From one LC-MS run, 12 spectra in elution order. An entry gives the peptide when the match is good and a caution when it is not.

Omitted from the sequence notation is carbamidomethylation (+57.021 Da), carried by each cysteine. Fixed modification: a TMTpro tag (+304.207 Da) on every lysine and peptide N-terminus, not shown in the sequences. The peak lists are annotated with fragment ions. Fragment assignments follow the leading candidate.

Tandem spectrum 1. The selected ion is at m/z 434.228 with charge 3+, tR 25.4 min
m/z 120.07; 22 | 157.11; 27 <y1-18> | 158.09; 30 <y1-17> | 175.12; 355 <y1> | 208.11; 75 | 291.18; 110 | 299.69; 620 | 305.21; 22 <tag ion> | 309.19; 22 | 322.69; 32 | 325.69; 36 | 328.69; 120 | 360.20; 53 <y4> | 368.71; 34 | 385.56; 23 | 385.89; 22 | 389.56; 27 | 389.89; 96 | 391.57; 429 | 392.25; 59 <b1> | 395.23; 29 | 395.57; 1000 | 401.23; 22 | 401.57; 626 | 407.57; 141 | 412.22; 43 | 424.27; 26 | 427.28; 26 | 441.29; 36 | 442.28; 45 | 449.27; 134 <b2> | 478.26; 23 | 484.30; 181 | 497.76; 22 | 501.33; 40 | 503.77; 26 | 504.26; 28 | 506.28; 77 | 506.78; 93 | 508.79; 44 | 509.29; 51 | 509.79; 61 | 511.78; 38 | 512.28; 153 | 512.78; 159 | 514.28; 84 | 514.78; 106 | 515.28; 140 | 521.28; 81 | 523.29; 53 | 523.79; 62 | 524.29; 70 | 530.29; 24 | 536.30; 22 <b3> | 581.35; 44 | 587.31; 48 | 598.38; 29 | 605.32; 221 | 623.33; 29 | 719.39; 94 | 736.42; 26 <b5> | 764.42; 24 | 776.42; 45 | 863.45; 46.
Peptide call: SGSISGM(ox)AGGR as its M+1 isotope (confidence 40%); or SGSSIGM(ox)AGGR as its M+1 isotope (confidence 5%)
These differ by one swap of neighbours.
Neutral mass: 1299.662 Da (M+1 peak)

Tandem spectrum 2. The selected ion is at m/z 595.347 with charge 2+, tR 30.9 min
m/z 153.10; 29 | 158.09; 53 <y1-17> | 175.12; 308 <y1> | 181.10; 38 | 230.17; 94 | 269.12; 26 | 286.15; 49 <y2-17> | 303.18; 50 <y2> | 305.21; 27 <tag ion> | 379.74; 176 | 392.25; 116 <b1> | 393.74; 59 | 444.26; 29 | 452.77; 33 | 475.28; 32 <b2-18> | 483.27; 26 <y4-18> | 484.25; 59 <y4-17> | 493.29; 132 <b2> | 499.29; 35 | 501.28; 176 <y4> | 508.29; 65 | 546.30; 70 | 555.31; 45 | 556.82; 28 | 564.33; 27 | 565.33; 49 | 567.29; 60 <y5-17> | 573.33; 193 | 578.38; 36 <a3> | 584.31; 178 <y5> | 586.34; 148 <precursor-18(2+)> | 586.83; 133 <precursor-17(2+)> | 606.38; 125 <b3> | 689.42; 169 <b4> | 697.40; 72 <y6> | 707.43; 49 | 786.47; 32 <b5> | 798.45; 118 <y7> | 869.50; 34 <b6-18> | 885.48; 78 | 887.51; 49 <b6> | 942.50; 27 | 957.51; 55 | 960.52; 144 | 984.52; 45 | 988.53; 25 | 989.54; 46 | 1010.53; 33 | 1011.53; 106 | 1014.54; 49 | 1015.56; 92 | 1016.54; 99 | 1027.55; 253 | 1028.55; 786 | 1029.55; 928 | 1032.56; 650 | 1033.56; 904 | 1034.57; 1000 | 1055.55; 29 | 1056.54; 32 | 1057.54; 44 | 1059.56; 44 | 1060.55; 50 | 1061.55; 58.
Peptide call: STLT(-h2o)PTQR (confidence 90%)
Modifications: dehydration on T4
Calculated monoisotopic mass: 1188.6787 Da
Share of listed intensity explained: 25%
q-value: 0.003
From protein: Nuclear receptor corepressor 1 (NCOR1, O75376)
Organism: Homo sapiens
Neutral mass: 1188.679 Da
Residues whose order the peaks leave open: none

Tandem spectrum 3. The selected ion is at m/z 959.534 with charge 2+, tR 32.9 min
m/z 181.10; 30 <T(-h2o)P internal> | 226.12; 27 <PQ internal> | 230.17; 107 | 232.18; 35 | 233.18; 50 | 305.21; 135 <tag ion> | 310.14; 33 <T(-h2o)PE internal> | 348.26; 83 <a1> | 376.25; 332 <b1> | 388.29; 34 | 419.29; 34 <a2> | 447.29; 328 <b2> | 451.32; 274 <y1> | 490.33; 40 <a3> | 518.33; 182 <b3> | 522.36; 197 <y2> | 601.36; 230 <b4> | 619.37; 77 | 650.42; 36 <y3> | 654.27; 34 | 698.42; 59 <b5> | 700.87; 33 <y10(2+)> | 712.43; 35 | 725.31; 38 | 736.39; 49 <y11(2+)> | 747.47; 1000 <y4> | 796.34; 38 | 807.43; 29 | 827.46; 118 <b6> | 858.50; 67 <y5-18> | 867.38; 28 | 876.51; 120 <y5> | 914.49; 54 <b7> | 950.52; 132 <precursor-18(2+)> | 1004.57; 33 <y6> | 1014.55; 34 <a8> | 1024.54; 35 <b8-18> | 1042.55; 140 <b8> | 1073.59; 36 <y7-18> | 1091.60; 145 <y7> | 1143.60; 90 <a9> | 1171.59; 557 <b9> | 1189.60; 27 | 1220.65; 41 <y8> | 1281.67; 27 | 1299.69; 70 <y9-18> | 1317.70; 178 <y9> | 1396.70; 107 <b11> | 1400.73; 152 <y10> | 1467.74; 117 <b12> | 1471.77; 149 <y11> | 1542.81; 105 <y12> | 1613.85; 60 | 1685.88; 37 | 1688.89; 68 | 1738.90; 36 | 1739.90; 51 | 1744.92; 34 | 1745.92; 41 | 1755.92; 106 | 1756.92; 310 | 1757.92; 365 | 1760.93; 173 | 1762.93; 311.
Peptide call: AAAT(-h2o)PESQEPQAK (confidence 60%); or AAATPE(-h2o)SQEPQAK (confidence 5%)
Same sequence; the site is what is uncertain.
Neutral mass: 1917.053 Da

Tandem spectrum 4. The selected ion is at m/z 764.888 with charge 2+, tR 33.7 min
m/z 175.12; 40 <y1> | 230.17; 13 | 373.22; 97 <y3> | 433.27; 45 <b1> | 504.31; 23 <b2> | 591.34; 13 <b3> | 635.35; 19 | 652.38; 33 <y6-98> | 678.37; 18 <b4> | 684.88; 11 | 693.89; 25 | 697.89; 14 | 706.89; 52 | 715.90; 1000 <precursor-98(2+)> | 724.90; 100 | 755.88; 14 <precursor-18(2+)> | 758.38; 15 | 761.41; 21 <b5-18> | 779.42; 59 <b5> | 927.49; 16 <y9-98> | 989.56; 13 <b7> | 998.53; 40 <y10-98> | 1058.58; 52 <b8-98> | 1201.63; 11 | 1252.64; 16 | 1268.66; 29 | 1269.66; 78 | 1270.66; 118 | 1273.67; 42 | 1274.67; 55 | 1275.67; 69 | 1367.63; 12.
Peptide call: QASSTPLS(ph)PTR (confidence 99%)
Modifications: phosphorylation on S8
Calculated monoisotopic mass: 1527.7619 Da
Share of listed intensity explained: 69%
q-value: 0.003
From protein: Prelamin-A/C (LMNA, P02545)
Organism: Homo sapiens
Neutral mass: 1527.761 Da
Residues whose order the peaks leave open: P6-L7, P9-T10

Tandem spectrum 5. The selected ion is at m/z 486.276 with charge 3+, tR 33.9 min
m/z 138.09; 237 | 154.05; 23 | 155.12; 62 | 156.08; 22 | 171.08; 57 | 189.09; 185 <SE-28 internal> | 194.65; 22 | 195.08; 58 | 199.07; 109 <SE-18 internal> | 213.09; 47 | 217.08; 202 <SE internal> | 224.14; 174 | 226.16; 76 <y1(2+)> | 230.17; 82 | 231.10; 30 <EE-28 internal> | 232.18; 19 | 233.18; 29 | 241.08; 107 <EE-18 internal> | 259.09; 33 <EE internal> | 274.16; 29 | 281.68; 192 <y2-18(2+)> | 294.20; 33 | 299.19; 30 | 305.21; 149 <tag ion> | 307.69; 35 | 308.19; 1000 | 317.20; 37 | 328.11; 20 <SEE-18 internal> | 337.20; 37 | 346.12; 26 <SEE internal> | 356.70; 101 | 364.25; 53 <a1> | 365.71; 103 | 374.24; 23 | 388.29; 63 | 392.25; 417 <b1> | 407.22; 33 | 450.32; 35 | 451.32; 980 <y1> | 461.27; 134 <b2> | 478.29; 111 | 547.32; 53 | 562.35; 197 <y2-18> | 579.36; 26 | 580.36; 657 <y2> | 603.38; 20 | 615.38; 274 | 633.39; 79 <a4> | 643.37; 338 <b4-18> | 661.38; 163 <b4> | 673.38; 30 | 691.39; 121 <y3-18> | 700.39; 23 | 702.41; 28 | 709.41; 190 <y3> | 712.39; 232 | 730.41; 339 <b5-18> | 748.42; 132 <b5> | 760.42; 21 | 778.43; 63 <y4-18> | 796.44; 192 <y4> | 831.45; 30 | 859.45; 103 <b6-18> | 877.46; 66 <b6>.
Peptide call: SS(-h2o)SISEEK (confidence 50%); or SSS(-h2o)ISEEK (confidence 30%); or S(-h2o)SSISEEK (confidence 5%)
Same sequence; the site is what is uncertain.
From protein: Apoptotic chromatin condensation inducer in the nucleus (ACIN1, Q9UKV3)
Organism: Homo sapiens
Neutral mass: 1455.806 Da

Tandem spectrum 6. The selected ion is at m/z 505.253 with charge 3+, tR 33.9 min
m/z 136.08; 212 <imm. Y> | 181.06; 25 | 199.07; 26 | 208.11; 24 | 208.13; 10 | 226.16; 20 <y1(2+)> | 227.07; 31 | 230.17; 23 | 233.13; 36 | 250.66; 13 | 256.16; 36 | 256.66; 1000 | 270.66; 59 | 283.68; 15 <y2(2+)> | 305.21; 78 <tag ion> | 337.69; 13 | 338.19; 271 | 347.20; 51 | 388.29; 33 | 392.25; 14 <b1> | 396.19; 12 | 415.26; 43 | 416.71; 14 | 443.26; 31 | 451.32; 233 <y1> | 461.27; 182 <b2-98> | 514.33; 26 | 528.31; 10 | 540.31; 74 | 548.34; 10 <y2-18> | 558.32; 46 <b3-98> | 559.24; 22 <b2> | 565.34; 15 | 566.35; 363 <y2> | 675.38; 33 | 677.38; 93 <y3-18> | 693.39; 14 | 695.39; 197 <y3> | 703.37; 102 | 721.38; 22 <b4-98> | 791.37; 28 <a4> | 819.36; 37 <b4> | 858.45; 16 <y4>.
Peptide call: SS(ph)PYEDK (confidence 98%)
Modifications: phosphorylation on S2
Calculated monoisotopic mass: 1512.7358 Da
Share of listed intensity explained: 44%
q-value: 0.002
From protein: Serine/arginine repetitive matrix protein 2 (SRRM2, Q9UQ35)
Organism: Homo sapiens
Neutral mass: 1512.737 Da
Residues whose order the peaks leave open: none

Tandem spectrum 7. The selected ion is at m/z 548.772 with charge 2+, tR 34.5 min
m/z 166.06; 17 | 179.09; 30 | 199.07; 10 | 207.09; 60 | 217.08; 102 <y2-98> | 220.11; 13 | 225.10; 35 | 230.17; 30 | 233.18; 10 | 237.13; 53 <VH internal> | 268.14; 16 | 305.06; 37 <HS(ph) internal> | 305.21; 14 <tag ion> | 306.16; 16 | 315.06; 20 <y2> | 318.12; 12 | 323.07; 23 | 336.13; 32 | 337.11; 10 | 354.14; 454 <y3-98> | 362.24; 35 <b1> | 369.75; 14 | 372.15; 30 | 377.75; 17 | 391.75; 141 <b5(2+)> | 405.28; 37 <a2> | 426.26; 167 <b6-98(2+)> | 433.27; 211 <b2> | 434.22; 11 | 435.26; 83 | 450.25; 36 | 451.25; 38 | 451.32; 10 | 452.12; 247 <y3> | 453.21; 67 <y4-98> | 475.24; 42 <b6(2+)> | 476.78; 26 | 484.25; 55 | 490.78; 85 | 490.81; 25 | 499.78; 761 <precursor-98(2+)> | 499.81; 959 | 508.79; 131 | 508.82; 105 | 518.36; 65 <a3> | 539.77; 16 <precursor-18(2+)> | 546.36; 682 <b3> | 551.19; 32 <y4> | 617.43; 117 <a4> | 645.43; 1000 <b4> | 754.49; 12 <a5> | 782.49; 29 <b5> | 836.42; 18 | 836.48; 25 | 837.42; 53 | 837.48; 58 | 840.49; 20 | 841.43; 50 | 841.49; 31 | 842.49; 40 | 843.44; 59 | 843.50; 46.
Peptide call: GALVHS(ph)E (confidence 99%)
Modifications: phosphorylation on S6
Calculated monoisotopic mass: 1095.5286 Da
Share of listed intensity explained: 65%
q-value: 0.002
From protein: Cysteine and glycine-rich protein 1 (CSRP1, P21291)
Organism: Homo sapiens
Neutral mass: 1095.529 Da
Residues whose order the peaks leave open: none

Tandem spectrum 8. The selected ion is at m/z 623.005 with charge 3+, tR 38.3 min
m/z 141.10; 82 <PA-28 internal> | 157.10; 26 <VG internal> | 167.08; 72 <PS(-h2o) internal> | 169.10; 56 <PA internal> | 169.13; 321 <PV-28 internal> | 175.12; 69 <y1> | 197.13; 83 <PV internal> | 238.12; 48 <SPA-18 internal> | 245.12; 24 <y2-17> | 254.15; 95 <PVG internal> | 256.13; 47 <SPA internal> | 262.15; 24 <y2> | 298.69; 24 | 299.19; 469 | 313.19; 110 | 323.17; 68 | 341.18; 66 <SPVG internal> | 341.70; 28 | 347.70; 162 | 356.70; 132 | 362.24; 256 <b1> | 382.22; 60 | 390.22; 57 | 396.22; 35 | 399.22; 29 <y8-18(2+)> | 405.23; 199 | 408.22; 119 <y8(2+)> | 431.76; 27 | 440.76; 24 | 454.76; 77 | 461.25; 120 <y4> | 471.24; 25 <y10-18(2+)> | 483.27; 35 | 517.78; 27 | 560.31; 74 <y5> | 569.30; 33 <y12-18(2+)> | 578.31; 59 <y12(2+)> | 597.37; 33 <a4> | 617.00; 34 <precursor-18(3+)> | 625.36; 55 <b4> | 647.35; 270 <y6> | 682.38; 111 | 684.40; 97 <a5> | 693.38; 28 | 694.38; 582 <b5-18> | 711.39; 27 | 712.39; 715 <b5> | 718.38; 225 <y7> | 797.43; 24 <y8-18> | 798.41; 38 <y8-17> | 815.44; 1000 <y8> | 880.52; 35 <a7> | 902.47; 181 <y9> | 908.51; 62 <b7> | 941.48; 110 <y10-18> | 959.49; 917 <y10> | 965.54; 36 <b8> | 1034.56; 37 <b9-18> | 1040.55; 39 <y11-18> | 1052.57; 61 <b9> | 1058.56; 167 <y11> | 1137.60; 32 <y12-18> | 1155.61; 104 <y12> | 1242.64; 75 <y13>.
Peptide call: GPS(-h2o)PSPVGSPASVAQSR (confidence 85%)
Modifications: dehydration on S3
Calculated monoisotopic mass: 1865.9920 Da
Share of listed intensity explained: 80%
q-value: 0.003
From protein: AT-rich interactive domain-containing protein 1A (ARID1A, O14497)
Organism: Homo sapiens
Neutral mass: 1865.993 Da
Residues whose order the peaks leave open: P2-P4, A14-Q15

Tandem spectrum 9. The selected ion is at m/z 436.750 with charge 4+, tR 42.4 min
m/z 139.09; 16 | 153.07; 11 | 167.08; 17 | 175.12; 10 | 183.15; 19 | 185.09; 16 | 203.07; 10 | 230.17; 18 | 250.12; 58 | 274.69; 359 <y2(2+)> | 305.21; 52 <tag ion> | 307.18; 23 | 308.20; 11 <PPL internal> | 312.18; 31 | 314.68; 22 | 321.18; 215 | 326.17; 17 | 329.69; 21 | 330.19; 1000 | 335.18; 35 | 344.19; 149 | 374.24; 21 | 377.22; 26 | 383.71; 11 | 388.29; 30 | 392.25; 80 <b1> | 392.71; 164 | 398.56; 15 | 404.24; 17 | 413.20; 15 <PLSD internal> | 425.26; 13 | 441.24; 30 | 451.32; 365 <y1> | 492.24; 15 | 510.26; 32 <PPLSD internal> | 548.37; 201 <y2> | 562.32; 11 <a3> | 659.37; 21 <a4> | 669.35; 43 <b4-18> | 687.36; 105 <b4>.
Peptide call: SES(-h2o)PPPLSDPK (confidence 35%)
Neutral mass: 1742.971 Da

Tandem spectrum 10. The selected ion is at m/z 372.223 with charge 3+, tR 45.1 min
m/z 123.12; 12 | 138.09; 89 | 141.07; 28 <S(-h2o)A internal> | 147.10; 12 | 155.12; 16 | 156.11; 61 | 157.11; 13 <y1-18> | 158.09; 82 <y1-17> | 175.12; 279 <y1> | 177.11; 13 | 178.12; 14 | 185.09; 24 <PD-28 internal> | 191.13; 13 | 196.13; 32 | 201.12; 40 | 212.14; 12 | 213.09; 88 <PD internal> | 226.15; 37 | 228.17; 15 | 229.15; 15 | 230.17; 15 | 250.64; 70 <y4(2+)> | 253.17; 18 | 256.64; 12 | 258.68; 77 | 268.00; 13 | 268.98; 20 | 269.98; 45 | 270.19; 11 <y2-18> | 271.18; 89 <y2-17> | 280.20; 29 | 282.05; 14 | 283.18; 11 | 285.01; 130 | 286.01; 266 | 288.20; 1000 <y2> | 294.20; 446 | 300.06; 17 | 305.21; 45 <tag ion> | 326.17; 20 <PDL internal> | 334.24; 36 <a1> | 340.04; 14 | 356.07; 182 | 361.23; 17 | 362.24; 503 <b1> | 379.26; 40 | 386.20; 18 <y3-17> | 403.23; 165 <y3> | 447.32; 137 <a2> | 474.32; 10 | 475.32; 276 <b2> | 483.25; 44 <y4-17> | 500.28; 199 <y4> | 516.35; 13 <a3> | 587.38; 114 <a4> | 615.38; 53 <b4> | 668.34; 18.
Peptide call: GLS(-h2o)APDLR (confidence 90%)
Modifications: dehydration on S3
Calculated monoisotopic mass: 1113.6467 Da
Share of listed intensity explained: 65%
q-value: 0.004
From protein: Junctional cadherin 5-associated protein (JCAD, Q9P266)
Organism: Homo sapiens
Neutral mass: 1113.647 Da
Residues whose order the peaks leave open: S3-A4

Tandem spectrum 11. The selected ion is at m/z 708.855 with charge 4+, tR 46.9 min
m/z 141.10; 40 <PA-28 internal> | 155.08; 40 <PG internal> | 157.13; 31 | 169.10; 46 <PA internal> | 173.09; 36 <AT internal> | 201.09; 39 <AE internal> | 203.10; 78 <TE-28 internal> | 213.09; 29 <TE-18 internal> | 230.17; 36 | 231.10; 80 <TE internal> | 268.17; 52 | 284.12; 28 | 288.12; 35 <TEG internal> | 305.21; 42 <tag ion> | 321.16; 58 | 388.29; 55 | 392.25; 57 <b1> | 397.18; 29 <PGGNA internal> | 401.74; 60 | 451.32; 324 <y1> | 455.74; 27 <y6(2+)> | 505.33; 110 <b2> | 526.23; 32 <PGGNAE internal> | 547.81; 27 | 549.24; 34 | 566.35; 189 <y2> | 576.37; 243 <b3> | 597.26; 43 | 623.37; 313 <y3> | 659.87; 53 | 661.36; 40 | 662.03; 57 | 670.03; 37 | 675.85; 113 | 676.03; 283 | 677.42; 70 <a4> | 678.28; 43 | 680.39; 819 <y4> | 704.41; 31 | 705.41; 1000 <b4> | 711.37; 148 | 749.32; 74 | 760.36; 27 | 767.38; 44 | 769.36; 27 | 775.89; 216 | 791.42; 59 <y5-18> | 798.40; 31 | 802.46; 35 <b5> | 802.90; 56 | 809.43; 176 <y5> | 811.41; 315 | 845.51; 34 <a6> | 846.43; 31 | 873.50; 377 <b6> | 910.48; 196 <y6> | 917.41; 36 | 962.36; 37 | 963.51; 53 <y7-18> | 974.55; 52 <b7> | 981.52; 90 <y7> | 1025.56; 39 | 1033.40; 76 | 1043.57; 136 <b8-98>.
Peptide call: SLAEPATS(ph)PGGNAEALATEGGDK as its M+1 isotope (confidence 99%)
Modifications: phosphorylation on S8
Calculated monoisotopic mass: 2830.3883 Da
Share of listed intensity explained: 69%
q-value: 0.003
From protein: Zinc finger and BTB domain-containing protein 17 (ZBTB17, Q13105)
Organism: Homo sapiens
Neutral mass: 2831.391 Da (M+1 peak)
Residues whose order the peaks leave open: S8-L16

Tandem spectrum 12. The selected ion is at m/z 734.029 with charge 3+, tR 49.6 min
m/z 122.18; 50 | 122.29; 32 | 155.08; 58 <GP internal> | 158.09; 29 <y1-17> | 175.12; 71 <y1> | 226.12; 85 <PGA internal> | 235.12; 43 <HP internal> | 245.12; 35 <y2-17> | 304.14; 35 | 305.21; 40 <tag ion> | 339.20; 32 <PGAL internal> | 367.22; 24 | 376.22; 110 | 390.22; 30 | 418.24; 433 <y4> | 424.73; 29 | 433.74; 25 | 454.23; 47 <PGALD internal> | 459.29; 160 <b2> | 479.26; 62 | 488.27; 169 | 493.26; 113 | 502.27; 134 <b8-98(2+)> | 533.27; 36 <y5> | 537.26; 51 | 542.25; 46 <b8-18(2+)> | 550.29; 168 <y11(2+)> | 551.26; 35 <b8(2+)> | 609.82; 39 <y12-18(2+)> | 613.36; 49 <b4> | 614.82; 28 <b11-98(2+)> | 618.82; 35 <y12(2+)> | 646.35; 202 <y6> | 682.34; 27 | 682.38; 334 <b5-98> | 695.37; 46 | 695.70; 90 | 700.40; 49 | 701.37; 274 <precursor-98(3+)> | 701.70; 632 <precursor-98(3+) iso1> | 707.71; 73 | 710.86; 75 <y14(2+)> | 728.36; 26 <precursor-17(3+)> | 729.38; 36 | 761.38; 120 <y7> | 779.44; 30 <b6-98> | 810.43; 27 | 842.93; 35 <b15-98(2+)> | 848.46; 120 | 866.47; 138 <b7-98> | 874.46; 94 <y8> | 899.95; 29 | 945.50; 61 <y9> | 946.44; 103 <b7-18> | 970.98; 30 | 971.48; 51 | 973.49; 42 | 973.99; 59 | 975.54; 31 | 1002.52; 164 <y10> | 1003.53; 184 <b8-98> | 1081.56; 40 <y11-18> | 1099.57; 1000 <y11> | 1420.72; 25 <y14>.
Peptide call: PGPGS(ph)PSHPGALDLDGVSR (confidence 99%)
Modifications: phosphorylation on S5
Calculated monoisotopic mass: 2199.0646 Da
Share of listed intensity explained: 78%
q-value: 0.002
From protein: SH3 and PX domain-containing protein 2B (SH3PXD2B, A1X283)
Organism: Homo sapiens
Neutral mass: 2199.065 Da
Residues whose order the peaks leave open: P1-G2, P3-G4, P6-S7, G16-S18

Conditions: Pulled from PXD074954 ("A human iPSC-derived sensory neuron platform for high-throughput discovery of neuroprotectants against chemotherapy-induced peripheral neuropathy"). In terms of species, the sample is from Homo sapiens. The study builds a human iPSC-derived sensory neuron model of paclitaxel-induced axon degeneration and screens kinase inhibitors for neuroprotection, identifying STE20 kinases (MAP4K4, MINK1, TNIK) as targets. This dataset holds the 24 high-pH reversed-phase fractions of one TMTpro 18plex phosphoproteome multiplex, in which the compared conditions are mixed within each run. Sample conditions: run type: fraction series; extract: Fe-NTA phosphopeptide enrichment; fraction: 11. For digestion, trypsin was used. These are HCD spectra acquired on Orbitrap Ascend.